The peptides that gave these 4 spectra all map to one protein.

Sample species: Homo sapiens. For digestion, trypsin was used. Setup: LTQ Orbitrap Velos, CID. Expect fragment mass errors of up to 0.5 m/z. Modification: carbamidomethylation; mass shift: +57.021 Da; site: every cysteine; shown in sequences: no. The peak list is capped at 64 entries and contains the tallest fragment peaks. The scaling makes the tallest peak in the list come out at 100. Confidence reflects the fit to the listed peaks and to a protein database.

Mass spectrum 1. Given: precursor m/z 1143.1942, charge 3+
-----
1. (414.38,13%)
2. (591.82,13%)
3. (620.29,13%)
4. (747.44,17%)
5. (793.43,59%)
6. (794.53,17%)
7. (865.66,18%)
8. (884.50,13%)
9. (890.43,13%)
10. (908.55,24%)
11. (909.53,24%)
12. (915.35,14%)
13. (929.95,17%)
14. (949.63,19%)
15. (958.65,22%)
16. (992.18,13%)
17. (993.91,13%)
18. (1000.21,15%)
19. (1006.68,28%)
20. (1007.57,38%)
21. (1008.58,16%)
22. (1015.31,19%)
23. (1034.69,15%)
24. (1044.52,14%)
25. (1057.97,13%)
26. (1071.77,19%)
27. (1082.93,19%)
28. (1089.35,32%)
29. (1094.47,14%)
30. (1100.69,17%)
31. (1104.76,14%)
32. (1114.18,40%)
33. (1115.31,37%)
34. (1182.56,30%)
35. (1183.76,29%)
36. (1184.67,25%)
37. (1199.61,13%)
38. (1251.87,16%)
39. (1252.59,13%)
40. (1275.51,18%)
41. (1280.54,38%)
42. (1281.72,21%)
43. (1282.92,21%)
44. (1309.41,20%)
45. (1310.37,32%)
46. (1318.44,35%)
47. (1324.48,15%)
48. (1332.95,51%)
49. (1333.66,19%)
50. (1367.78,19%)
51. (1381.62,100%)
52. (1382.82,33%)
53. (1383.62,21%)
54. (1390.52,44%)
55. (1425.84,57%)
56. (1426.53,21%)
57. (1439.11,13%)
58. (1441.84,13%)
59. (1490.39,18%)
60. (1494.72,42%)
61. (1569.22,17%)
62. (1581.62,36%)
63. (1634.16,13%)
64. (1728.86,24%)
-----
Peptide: QSSFKADVQAHGEGQEFSITCLVDEEEMKK
Conf.: 0.99
Runners-up: none in contention
Explained peaks: 793.43 y6 | 908.55 y7 +D | 1007.57 y8 +V | 1280.54 y10 +CL | 1381.62 y11 +T | 1494.72 y12 +I | 1581.62 y13 +S | 1728.86 y14 +F | 1332.95 y23^2 | 1390.52 y24^2 +D | 1425.84 y25^2 +A | 1071.77 y28^3 +SFK | 1100.69 y29^3 +S | 1199.61 b11 | 1318.44 b24^2 | 890.43 y7-18 | 747.44 b7-17 | 1044.52 b10-18 | 1182.56 b11-17 | 1367.78 b13-18 | 958.65 b18-18^2 | 1251.87 b23-18^2 | 1309.41 b24-18^2 | 993.91 y16^2 or y26^3 | 794.53 y6 iso1 | 1008.58 y8 iso1 | 1281.72 y10 iso1

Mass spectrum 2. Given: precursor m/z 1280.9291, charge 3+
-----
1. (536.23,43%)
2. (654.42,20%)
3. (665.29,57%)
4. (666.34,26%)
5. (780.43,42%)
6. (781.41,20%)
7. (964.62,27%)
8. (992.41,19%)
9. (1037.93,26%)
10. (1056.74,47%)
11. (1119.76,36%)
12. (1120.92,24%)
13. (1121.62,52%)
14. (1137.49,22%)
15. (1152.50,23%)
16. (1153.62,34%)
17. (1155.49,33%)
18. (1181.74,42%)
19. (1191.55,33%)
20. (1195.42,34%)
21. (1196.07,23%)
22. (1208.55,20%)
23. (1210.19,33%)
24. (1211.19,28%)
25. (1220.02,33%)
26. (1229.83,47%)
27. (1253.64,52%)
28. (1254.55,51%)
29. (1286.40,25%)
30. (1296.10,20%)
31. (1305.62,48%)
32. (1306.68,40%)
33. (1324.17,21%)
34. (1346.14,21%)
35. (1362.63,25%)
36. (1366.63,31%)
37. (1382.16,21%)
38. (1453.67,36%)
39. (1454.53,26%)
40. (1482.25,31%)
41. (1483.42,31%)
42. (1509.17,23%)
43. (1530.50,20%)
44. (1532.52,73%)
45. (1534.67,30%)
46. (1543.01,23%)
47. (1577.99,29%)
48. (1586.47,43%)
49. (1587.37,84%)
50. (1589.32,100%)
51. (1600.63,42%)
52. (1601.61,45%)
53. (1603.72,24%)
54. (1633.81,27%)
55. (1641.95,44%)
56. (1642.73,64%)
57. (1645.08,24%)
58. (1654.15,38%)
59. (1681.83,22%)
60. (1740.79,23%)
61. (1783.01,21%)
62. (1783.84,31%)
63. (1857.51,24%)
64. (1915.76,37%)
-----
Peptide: IADNKQSSFKADVQAHGEGQEFSITCLVDEEEMK
Conf.: 0.99
Runners-up: none in contention
Explained peaks: 536.23 y4 | 665.29 y5 +E | 780.43 y6 +D | 992.41 y8 +LV | 1152.50 y9 +C | 1253.64 y10 +T | 1366.63 y11 +I | 1453.67 y12 +S | 1600.63 y13 +F | 1155.49 y20^2 | 1543.01 y27^2 | 1586.47 y28^2 +S | 1305.62 b12 | 1603.72 b15 +VQA | 1740.79 b16 +H | 1056.74 b20^2 | 1119.76 y19^2 or b10 | 666.34 y5 iso1 | 781.41 y6 iso1 | 1254.55 y10 iso1 | 1306.68 b12 iso1 | 1454.53 y12 iso1 | 1601.61 y13 iso1

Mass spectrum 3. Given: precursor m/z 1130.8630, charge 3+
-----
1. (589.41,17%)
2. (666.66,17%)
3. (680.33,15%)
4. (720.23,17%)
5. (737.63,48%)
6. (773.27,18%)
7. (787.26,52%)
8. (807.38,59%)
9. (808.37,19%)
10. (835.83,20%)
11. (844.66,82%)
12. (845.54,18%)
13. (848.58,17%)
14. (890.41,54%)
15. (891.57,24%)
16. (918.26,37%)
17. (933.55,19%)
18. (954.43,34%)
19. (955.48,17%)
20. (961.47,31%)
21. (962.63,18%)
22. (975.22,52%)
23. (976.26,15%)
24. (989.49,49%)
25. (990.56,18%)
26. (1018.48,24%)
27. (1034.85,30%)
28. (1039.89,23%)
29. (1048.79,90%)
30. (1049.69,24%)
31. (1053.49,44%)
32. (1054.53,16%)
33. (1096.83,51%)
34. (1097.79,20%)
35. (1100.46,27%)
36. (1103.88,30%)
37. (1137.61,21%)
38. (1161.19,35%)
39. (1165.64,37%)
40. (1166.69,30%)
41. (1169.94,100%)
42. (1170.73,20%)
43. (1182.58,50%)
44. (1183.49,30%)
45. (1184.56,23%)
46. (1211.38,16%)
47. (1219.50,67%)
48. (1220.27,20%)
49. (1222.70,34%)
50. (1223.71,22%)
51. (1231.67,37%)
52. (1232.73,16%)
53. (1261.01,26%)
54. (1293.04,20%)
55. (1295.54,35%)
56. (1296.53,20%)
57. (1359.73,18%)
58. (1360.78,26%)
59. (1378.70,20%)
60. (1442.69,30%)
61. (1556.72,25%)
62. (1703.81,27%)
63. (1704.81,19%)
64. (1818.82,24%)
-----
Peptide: GRFPLYNLGFGHNVDFNFLEVM(ox)SMENNGR
Conf.: 0.95
Runners-up: none in contention
Explained peaks: 589.41 y5 | 720.23 y6 +M | 807.38 y7 +S | 954.43 y8 +M(ox) | 1053.49 y9 +V | 1182.58 y10 +E | 1295.54 y11 +L | 1442.69 y12 +F | 1556.72 y13 +N | 1703.81 y14 +F | 1818.82 y15 +D | 961.47 b8 | 1018.48 b9 +G | 1165.64 b10 +F | 1222.70 b11 +G | 1359.73 b12 +H | 680.33 b12^2 | 737.63 b13^2 +N | 787.26 b14^2 +V | 844.66 b15^2 +D | 918.26 b16^2 +F | 975.22 b17^2 +N | 1048.79 b18^2 +F | 1169.94 b20^2 +LE | 1219.50 b21^2 +V | 1293.04 b22^2 +M(ox) | 933.55 a8 | 848.58 b7 or y22^3 | 808.37 y7 iso1 | 955.48 y8 iso1 | 962.63 b8 iso1 | 1054.53 y9 iso1 | 1166.69 b10 iso1 | 1183.49 y10 iso1 | 1223.71 b11 iso1 | 1296.53 y11 iso1 | 1704.81 y14 iso1

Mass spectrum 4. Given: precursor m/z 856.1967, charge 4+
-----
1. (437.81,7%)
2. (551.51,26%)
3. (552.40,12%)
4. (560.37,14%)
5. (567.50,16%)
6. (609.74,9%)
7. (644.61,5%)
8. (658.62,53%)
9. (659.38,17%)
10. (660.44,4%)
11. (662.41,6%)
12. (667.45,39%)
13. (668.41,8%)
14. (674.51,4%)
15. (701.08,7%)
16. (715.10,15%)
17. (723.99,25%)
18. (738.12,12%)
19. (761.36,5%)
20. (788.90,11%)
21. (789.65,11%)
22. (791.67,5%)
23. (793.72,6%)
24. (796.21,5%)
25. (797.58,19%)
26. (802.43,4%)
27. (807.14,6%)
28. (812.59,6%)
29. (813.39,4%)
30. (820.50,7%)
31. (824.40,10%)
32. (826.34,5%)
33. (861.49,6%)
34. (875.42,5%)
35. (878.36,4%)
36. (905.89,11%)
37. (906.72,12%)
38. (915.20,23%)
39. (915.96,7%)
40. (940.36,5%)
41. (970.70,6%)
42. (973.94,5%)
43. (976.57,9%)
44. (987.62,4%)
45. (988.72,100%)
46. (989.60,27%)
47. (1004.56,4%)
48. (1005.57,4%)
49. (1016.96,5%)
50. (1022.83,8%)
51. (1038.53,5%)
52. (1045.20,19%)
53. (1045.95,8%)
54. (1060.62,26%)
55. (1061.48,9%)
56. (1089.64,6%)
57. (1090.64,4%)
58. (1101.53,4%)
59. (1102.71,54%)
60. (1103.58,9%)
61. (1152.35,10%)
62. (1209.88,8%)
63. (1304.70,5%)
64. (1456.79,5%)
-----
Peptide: QLVHHFEIDVDIFEPQGISKLDAQASFLPK
Conf.: 0.99
Runners-up: none in contention
Explained peaks: 662.41 y6 | 861.49 y8 +AQ | 976.57 y9 +D | 1089.64 y10 +L | 1304.70 y12 +SK | 738.12 y14^2 +GI | 567.50 y16^3 +PQ | 915.20 y17^2 +E | 988.72 y18^2 +F | 1045.20 y19^2 +I | 1102.71 y20^2 +D | 1152.35 y21^2 +V | 1209.88 y22^2 +D | 1004.56 b8 | 560.37 b9^2 +D | 667.45 b11^2 +VD | 723.99 b12^2 +I | 797.58 b13^2 +F | 1022.83 b27^3 | 1456.79 y14-18 | 1101.53 b9-18 | 609.74 b10^2 or y11^2 | 1090.64 y10 iso1

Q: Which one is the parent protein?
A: Inter-alpha-trypsin inhibitor heavy chain H1 (ITIH1, P19827).

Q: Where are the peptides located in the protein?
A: QLVHHFEIDVDIFEPQGISKLDAQASFLPK (185-214), GRFPLYNLGFGHNVDFNFLEVMSMENNGR (426-454), IADNKQSSFKADVQAHGEGQEFSITCLVDEEEMK (515-548), QSSFKADVQAHGEGQEFSITCLVDEEEMKK (520-549).

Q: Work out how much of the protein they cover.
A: The protein has 911 residues and they cover 94 of them (10%).